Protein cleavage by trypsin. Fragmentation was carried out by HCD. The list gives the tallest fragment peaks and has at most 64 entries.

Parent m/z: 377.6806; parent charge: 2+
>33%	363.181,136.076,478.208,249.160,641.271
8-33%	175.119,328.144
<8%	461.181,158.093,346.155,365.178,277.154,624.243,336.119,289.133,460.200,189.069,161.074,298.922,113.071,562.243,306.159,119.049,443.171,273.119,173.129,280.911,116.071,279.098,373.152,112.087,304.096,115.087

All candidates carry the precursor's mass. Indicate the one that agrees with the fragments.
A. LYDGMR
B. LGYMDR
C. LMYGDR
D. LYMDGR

A: LYDGMR. Ion matches (b and y): 6 for A, 2 for B, 2 for C and 4 for D.

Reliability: confident, 99%
Interpreted peaks: Imm-R-NH3 = 112.09, Imm-Y = 136.08, y1-NH3 = 158.09, GM-CO internal = 161.07, y1 = 175.12, GM internal = 189.07, a2 = 249.16, b2 = 277.15, YD internal = 279.10, y2-NH3 = 289.13, DGM internal = 304.10, y2 = 306.16, YDG internal = 336.12, y3-NH3 = 346.16, y3 = 363.18, y4-H2O = 460.20, y4-NH3 = 461.18, y4 = 478.21, y5-NH3 = 624.24, y5 = 641.27